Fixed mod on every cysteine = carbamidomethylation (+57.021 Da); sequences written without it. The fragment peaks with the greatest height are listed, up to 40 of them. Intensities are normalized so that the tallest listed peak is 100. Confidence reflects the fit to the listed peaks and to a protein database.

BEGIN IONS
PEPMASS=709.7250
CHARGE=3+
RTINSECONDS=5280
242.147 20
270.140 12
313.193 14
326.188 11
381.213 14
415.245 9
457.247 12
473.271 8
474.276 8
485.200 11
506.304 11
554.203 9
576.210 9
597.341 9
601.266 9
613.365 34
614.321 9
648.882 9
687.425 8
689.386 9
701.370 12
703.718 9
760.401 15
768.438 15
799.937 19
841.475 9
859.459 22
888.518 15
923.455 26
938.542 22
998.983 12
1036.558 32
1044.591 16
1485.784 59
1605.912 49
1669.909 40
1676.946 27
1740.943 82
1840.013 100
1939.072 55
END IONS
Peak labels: 613.365 y5, 760.401 y6, 923.455 y7, 1485.784 y13, 799.937 y14(2+), 1669.909 y15, 1740.943 y16, 1840.013 y17, 1939.072 y18, 859.459 y7-CH4SO, 1605.912 y15-CH4SO, 1676.946 y16-CH4SO, 703.718 parent-H2O(3+)
Top candidate: STVVAALGALHALYM[+15.9949]PLEVR
Probability correct: 0.99
Calculated mass: 2126.1558 Da; Intensity explained: 62%; Cleavages seen: 9 of 19; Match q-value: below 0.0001; Observed mass: 2126.153 Da; Order not fixed by the main ion series: S1-T2, G8-L13, P16-R20

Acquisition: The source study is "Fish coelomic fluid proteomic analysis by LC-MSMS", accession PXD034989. Digestion of the proteins employed trypsin. Mass spectrometer: timsTOF Pro.